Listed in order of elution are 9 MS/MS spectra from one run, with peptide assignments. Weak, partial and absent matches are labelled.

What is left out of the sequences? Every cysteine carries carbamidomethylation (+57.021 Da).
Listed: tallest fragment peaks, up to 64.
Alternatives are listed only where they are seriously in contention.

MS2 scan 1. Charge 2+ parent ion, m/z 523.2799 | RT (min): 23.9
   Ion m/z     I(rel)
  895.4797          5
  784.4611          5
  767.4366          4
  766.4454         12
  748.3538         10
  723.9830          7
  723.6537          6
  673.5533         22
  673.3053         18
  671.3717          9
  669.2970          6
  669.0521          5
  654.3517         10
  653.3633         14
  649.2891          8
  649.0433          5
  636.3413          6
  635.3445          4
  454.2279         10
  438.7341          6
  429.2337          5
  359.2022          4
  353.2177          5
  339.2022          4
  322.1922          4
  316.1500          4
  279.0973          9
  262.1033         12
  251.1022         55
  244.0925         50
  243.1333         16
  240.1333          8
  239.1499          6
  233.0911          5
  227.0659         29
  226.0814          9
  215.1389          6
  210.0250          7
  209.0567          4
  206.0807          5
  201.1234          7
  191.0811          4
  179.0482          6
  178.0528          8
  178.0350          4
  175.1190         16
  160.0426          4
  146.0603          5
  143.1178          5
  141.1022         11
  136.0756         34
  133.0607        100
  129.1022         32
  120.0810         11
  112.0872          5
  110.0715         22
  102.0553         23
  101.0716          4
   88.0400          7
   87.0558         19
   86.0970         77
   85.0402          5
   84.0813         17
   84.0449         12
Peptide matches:
- QKVDSLLEN	70%
- anything else	30%
Annotation:
  133.0607 y1
  86.0970 imm L/I
  244.0925 y2-H2O
  102.0553 imm E
  87.0558 imm N
  673.3053 y6-NH3
  84.0813 imm K-NH3
  243.1333 internal LE
  653.3633 b6-H2O
  84.0449 imm E-H2O
  766.4454 b7-H2O
  262.1033 y2
  454.2279 b4-NH3
  654.3517 b6-NH3
  671.3717 b6
  240.1333 b2-NH3
  88.0400 imm D
  201.1234 internal SL
  239.1499 b2-H2O
  215.1389 internal LE-CO
  784.4611 b7
  429.2337 internal DSLL
  895.4797 b8-H2O
  316.1500 internal DSL
  339.2022 b3-NH3
  101.0716 a1
  767.4366 b7-NH3

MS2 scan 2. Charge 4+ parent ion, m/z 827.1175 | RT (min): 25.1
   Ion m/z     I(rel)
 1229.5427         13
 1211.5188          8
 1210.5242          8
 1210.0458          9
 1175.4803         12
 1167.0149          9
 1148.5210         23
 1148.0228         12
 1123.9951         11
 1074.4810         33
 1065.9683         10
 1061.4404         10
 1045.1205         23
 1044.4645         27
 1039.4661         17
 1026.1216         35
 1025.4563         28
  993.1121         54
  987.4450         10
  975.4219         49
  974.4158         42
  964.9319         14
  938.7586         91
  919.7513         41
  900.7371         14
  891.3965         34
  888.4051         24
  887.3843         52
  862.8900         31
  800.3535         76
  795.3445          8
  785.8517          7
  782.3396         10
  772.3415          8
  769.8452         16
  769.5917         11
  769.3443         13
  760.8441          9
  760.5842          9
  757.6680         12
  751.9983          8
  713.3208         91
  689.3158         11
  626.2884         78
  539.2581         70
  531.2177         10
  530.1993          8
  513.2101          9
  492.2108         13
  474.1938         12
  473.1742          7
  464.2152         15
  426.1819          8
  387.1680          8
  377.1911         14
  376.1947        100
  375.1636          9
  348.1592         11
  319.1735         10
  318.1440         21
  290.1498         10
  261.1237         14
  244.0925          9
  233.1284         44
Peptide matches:
- SSGPYGGGGQYFAKPR[+0.9840]NQGGYGGSSSSSSYGSGR	50%
- SSGPYGGGGQYFAKPRN[+0.9840]QGGYGGSSSSSSYGSGR	25%
- SSGPYGGGGQYFAKPRNQ[+0.9840]GGYGGSSSSSSYGSGR	20%
Protein match: Heterogeneous nuclear ribonucleoprotein A1 (HNRNPA1, P09651)
Residues: 337-370
Species: Homo sapiens
Annotation for the first candidate:
  376.1947 y4
  938.7586 y29+++
  713.3208 y7
  626.2884 y6
  800.3535 y8
  539.2581 y5
  993.1121 y30+++
  887.3843 y9
  975.4219 y10 iso1
  974.4158 y10
  919.7513 y28+++
  1074.4810 y22++
  1025.4563 b32+++
  1044.4645 b33+++
  1148.5210 y23++ iso1
  318.1440 internal GPY
  769.8452 y31++++ iso2
  464.2152 a5
  261.1237 y5-H2O++
  900.7371 y27+++
  769.3443 y31++++
  1229.5427 b13
  492.2108 b5
  474.1938 b5-H2O
  1148.0228 y23++
  1175.4803 y13
  348.1592 y7-H2O++
  769.5917 y31++++ iso1
  531.2177 b6-H2O
  782.3396 y8-H2O
  1061.4404 y11
  319.1735 y3
  1065.9683 b21++
  375.1636 internal GPYG
  1210.0458 b25++
  1211.5188 b13-H2O

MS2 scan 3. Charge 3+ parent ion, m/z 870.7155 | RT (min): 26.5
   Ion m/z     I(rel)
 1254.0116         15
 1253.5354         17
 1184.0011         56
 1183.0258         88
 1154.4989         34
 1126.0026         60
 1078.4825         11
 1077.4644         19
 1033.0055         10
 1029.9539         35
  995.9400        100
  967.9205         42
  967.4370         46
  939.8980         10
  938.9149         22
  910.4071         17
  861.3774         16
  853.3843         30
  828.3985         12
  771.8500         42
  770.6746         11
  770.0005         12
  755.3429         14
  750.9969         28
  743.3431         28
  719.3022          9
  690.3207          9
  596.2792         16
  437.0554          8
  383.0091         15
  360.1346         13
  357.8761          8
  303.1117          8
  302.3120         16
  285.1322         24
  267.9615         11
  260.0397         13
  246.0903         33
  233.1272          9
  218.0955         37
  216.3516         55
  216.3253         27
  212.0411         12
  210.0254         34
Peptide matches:
- NMGGPYGGGNYGPGGSGGSGGYGGR[+14.0157]SRY	15%
- NMGGPYGGGNYGPGGSGGSGGYGGRSR[+14.0157]Y	15%
- anything else	70%
Annotation for the first candidate:
  995.9400 y22++
  1183.0258 y26++
  1126.0026 y24++
  967.4370 y21++
  771.8500 y17++
  218.0955 a2
  1154.4989 y25++
  246.0903 b2
  853.3843 y18++
  743.3431 y16++
  938.9149 y20++
  1077.4644 y23++
  910.4071 y19++
  360.1346 b4
  303.1117 b3

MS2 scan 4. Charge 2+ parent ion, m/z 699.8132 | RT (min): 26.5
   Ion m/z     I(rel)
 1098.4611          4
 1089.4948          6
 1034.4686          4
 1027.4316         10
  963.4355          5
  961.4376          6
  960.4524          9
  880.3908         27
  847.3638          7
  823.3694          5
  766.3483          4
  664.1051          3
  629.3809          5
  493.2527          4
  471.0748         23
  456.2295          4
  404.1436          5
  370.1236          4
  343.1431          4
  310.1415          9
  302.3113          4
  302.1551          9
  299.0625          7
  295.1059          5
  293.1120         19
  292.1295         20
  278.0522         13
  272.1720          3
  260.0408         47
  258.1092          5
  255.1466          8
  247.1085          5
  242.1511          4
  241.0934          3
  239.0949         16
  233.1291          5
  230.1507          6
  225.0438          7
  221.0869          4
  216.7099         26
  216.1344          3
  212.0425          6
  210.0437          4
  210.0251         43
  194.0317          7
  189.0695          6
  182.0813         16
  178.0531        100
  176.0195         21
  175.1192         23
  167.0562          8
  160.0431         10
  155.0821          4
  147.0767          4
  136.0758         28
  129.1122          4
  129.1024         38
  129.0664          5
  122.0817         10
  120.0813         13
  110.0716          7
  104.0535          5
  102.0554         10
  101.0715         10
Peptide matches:
- TKIDCDNLEQY	85%
- anything else	15%
Modifications: only the fixed ones
Explained intensity: 19%
Protein match: ATP-dependent RNA helicase DDX1 (DDX1, Q92499)
Residues: 515-525
Species: Homo sapiens
Annotation:
  136.0758 imm Y
  292.1295 y2-H2O
  293.1120 y2-NH3
  182.0813 y1
  102.0554 imm E
  101.0715 imm Q
  960.4524 b8
  310.1415 y2
  847.3638 b7
  230.1507 b2
  1089.4948 b9

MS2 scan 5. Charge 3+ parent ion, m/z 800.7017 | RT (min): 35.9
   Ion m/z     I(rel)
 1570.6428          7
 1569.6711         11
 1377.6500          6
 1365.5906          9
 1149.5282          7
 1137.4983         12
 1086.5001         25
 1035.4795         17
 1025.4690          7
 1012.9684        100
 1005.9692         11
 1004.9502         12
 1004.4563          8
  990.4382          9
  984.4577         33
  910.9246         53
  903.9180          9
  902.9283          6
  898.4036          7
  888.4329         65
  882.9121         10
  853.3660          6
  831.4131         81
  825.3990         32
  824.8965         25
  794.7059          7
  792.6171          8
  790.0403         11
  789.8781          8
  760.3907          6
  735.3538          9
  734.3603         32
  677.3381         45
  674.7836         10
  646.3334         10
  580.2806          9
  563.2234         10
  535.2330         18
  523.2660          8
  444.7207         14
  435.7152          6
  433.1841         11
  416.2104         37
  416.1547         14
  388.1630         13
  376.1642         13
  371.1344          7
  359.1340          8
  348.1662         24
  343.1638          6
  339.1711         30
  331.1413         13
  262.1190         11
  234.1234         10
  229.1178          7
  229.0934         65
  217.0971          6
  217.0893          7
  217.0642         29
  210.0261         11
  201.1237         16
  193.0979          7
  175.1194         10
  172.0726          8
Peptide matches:
- GGNFGFGDSR[+28.0313]GGGGNFGPGPGSNFR	85%
- anything else	15%
Modifications: dimethylation on R10
Explained intensity: 76%
Protein match: Heterogeneous nuclear ribonucleoproteins A2/B1 (HNRNPA2B1, P22626)
Residues: 204-228
Species: Homo sapiens
Annotation:
  1012.9684 y21++
  831.4131 y8
  229.0934 b3
  888.4329 y9
  910.9246 b20++
  677.3381 y6
  416.2104 y8++
  984.4577 y20++
  734.3603 y7
  825.3990 y17++ iso1
  339.1711 y6++
  1086.5001 y22++
  824.8965 y17++
  348.1662 a4
  416.1547 b5-NH3
  444.7207 y9++
  376.1642 b4
  1004.9502 y21-NH3++ iso1
  1137.4983 b12
  262.1190 internal NF
  1569.6711 b17
  433.1841 b5
  175.1194 y1
  563.2234 b6-NH3
  674.7836 b15-NH3++
  234.1234 internal NF-CO
  1365.5906 b15
  580.2806 y5
  172.0726 internal GN
  1004.4563 y21-NH3++
  359.1340 b4-NH3
  523.2660 y4
  1149.5282 y11
  794.7059 prec-H2O+++
  1377.6500 y15
  435.7152 y9-H2O++
  853.3660 b19-H2O++

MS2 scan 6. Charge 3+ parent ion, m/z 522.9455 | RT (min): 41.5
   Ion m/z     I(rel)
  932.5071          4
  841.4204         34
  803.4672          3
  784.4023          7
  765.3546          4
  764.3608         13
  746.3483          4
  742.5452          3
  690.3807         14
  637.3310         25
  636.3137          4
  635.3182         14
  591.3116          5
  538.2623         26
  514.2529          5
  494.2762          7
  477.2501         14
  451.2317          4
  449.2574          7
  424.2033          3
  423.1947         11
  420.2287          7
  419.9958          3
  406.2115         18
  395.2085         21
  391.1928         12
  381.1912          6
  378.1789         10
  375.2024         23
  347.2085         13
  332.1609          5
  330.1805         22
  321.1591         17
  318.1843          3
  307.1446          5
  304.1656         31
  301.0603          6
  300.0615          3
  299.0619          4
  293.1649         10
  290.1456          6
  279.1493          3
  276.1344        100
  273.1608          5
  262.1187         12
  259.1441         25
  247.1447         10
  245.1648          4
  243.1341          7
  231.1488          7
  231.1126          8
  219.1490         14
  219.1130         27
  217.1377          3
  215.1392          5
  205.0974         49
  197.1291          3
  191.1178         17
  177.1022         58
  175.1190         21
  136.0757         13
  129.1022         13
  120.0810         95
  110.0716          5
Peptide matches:
- YGKIEVIEIMTDR	90%
Modifications: none
Explained intensity: 12%
Annotation:
  175.1190 y1
  690.3807 b6
  635.3182 y5
  764.3608 y6
  136.0757 imm Y
  391.1928 y3
  290.1456 y2
  332.1609 b3-NH3
  591.3116 b5
  932.5071 b8
  746.3483 y6-H2O
  803.4672 b7

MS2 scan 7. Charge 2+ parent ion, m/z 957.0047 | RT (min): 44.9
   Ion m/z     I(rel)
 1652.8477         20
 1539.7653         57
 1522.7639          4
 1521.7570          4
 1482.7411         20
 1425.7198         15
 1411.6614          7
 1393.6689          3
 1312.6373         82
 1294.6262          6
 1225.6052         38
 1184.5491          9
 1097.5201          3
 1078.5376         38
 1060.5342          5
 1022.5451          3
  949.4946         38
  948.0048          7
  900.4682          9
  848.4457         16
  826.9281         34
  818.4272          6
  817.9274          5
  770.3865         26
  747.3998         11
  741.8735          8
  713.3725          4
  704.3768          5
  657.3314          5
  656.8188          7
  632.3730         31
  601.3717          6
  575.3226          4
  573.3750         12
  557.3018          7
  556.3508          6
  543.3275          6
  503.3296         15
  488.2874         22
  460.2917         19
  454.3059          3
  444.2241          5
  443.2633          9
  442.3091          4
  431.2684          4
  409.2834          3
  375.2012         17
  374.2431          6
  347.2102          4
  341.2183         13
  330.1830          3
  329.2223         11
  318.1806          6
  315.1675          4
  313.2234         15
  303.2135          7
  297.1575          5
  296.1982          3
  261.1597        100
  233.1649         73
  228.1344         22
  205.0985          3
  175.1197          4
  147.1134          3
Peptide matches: not identified

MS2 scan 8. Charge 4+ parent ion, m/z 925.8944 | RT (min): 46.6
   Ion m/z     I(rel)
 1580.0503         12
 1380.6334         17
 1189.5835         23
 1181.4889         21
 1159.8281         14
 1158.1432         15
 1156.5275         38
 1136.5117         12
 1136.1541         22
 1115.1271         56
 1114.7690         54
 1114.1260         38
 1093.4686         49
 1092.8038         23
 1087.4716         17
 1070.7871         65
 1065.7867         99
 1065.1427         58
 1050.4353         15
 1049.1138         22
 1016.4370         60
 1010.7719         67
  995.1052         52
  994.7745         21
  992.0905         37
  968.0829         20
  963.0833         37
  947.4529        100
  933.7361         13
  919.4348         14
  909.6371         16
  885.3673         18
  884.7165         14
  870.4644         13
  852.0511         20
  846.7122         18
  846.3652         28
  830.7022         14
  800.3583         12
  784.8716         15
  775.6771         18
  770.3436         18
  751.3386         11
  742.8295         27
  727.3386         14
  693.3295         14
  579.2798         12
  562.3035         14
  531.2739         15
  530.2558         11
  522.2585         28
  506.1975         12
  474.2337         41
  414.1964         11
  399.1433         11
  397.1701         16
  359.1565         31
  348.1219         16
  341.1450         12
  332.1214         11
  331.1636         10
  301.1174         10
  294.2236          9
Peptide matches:
- SAAEM[+15.9949]YGSSFDLDYDFQRDYYDRMYSYPAR at M+2	65%
- SAAEMYGSSFDLDYDFQRDYYDRM[+15.9949]YSYPAR at M+2	5%
- anything else	30%
Annotation for the first candidate:
  1010.7719 y24+++
  1065.1427 y25+++
  1114.1260 y26+++
  359.1565 b4
  522.2585 y8++
  846.3652 y19+++
  742.8295 y11++
  770.3436 y17+++
  348.1219 internal AEM[+15.9949]
  1050.4353 b18++
  884.7165 y20+++
  933.7361 y21+++
  506.1975 b5
  341.1450 b4-H2O
  800.3583 y12++
  331.1636 a4

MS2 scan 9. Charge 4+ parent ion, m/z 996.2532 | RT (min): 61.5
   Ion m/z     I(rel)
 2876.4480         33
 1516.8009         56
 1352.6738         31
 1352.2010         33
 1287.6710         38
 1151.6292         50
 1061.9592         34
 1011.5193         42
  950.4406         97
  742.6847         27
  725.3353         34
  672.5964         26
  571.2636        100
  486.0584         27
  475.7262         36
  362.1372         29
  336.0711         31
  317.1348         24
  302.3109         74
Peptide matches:
- MRGPEPGPQPTMEGDVLDTLEALGYKGPLLEEQALTK at M+1	45%
- MRGPEPGPQPTMEGDVLDTLEALGYKGPLLEEQ[+0.9840]ALTK	10%
- anything else	45%
Annotation for the first candidate:
  571.2636 b5
  950.4406 b9
  1151.6292 y21++
  475.7262 b9++
  725.3353 b7
  362.1372 internal TME

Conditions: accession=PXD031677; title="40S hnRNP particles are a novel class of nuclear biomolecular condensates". The origin of the sample is Homo sapiens. For digestion, trypsin was used.